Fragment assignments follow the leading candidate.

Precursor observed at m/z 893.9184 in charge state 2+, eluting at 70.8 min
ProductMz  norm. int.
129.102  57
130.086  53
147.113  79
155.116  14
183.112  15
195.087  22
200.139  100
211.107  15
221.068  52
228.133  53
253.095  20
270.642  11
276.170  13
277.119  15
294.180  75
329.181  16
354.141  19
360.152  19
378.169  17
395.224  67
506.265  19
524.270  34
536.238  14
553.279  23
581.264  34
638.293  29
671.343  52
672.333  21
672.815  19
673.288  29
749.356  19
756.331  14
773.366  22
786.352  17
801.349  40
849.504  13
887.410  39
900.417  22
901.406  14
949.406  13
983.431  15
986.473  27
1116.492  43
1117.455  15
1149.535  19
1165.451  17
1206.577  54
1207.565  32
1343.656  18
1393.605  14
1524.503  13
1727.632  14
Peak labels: 147.113 y(1) +K; 294.180 y(2) +F; 395.224 y(3) +T; 524.270 y(4) +E; 671.343 y(5) +F; 786.352 y(6) +D; 887.410 y(7) +T; 986.473 y(8) +V; 1149.535 y(9) +Y; 1206.577 y(10) +G; 228.133 b(2) +NL; 329.181 b(3) +T; 581.264 b(5) +DH; 638.293 b(6) +G; 801.349 b(7) +Y; 900.417 b(8) +V; 1116.492 b(10) +TD; 129.102 y(1)-H2O; 130.086 y(1)-NH3; 276.170 y(2)-H2O; 506.265 y(4)-H2O; 211.107 b(2)-NH3; 200.139 a(2); 195.087 int. HG; 277.119 int. FE; 354.141 int. TDH
Match: NLTDHGYVTDFETFK (near certain, 99%)
Modifications: none; Chemical formula: C81H115N19O27; Theoretical neutral mass: 1785.8210 Da; Share of listed intensity explained: 68%; Bonds covered: 12 of 14; From protein: PTS system, fructose specific IIABC components (SP_0877, A0A0H2UPH7); Taxon: Streptococcus pneumoniae; Measured neutral mass: 1785.822 Da

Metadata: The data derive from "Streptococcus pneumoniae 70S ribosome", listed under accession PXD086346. The biological material was derived from Streptococcus pneumoniae TIGR4. Purified 70S ribosomes were lysed in LDS buffer with nuclease. 20 µg of protein was run partway into a 10% Bis-Tris gel and Coomassie stained. Each lane was cut into three slices and digested with trypsin. LC-MS/MS on a Q Exactive HF. Recorded for this sample: strain: TIGR4; material: purified 70S ribosome; extract: in-gel trypsin digest, three gel slices. Digest: trypsin. The instrument used was Q Exactive HF.